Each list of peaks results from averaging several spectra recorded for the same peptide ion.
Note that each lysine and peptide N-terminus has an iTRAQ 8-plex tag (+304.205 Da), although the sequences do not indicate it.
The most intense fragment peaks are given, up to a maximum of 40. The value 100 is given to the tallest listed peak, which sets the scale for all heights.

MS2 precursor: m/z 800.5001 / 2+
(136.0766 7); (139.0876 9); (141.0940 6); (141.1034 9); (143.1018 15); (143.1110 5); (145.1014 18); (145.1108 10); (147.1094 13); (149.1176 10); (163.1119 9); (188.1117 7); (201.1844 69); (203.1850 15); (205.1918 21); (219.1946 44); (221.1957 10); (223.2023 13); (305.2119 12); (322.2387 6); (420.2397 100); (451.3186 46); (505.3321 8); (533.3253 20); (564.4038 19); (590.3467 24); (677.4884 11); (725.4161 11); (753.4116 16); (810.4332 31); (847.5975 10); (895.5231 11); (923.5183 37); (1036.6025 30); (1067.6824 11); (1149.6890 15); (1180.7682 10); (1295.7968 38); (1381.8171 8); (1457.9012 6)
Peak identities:
m/z 451.3186: y1+ +K
m/z 564.4038: y2+ +L
m/z 677.4884: y3+ +L
m/z 847.5975: y5+ +GL
m/z 1067.6824: y7+ +GY
m/z 1180.7682: y8+ +L
m/z 420.2397: b1+ +D
m/z 533.3253: b2+ +L
m/z 590.3467: b3+ +G
m/z 753.4116: b4+ +Y
m/z 810.4332: b5+ +G
m/z 923.5183: b6+ +L
m/z 1036.6025: b7+ +L
m/z 1149.6890: b8+ +L
m/z 505.3321: a2+
m/z 725.4161: a4+
m/z 895.5231: a6+
m/z 136.0766: imm Y
m/z 305.2119: intact tag
Suggested sequence: DLGYGLLLK 99%
Intensity explained: 56%; Bonds covered: 8 of 8; Organism: Escherichia coli; Order not fixed by the main ion series: none

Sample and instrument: The sample originates from Escherichia coli. The spectra were recorded with HCD fragmentation.